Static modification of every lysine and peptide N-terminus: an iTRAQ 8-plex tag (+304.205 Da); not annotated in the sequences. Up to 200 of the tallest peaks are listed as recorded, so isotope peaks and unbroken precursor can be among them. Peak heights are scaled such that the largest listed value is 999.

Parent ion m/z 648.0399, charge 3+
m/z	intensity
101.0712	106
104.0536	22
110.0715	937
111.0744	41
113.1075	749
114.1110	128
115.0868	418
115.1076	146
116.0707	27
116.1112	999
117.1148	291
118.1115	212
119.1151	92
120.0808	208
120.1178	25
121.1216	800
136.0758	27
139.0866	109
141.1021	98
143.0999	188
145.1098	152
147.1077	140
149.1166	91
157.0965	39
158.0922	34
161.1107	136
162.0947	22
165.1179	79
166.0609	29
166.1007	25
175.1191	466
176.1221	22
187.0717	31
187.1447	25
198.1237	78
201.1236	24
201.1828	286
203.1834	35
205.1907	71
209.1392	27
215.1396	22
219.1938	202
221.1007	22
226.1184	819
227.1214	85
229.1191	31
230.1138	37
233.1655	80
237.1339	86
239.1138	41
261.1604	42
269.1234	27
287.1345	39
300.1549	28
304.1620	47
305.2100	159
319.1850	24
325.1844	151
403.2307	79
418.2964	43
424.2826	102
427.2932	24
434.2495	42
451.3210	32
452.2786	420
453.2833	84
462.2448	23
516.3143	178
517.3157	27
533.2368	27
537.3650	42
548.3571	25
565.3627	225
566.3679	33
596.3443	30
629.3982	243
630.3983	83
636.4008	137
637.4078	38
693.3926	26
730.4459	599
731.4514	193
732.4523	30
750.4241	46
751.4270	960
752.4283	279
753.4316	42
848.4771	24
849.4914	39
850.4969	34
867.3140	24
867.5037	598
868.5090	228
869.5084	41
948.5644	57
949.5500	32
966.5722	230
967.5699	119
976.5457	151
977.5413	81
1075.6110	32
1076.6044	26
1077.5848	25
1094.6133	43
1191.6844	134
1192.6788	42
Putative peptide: FLADPQVHTILVER (0.99)
Formula: C82[13C]7H144N23[15N]O24
Calculated mass: 1941.0991 Da
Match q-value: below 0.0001
Source protein: Cytoplasmic dynein 1 heavy chain 1 (A0A3Q1GM75)
Organism: Acanthochromis polyacanthus
Measured neutral mass: 1941.098 Da
Fragment assignments:
116.1112	tag reporter
751.4270	b4+
110.0715	imm(H)
226.1184	int PQ
121.1216	tag reporter
113.1075	tag reporter
730.4459	y6+
867.5037	y7+
175.1191	y1+
452.2786	b1+
117.1148	tag reporter
752.4283	b4+ iso1
629.3982	y5+
966.5722	y8+
868.5090	y7+ iso1
565.3627	b2+
118.1115	tag reporter
731.4514	y6+ iso1
516.3143	y4+
305.2100	cleaved tag
976.5457	b6+
325.1844	int PQV
115.1076	tag reporter
636.4008	b3+
1191.6844	y10+
114.1110	tag reporter
967.5699	y8+ iso1
101.0712	imm(Q)
424.2826	a1+
119.1151	tag reporter
237.1339	int VH
227.1214	int PQ iso1
453.2833	b1+ iso1
630.3983	y5+ iso1
977.5413	b6+ iso1
403.2307	y3+
198.1237	int PQ-CO
948.5644	y8-H2O+
304.1620	y2+
434.2495	y7++
753.4316	b4+ iso2
537.3650	a2+
1192.6788	y10+ iso1
869.5084	y7+ iso2
239.1138	int HT
111.0744	imm(H) iso1
849.4914	y7-H2O+
287.1345	y2-NH3+
637.4078	b3+ iso1
158.0922	y1-NH3+
850.4969	y7-H2O+ iso1
566.3679	b2+ iso1
1075.6110	b7+
949.5500	y8-NH3+
187.0717	int AD
229.1191	int VE
596.3443	y10++
732.4523	y6+ iso2
300.1549	int LAD
517.3157	y4+ iso1
209.1392	int VH-CO
120.1178	tag reporter
187.1447	int TI-CO
848.4771	b5+
201.1236	int VE-CO
427.2932	int TILV
462.2448	int PQVH
176.1221	y1+ iso1
215.1396	int TI

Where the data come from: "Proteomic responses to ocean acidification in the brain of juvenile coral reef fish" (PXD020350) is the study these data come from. Sampled organism(s): Acanthochromis polyacanthus. Conditions of this sample: material: whole brain; time: juvenile, 5 weeks old; extract: protein, tryptic peptides, SCX fractionated; mixed channels: control and elevated CO2 (short-term, long-term, inter-generational) for sensitive and tolerant parental phenotypes. Protease used: trypsin. Instrument: Q Exactive HF.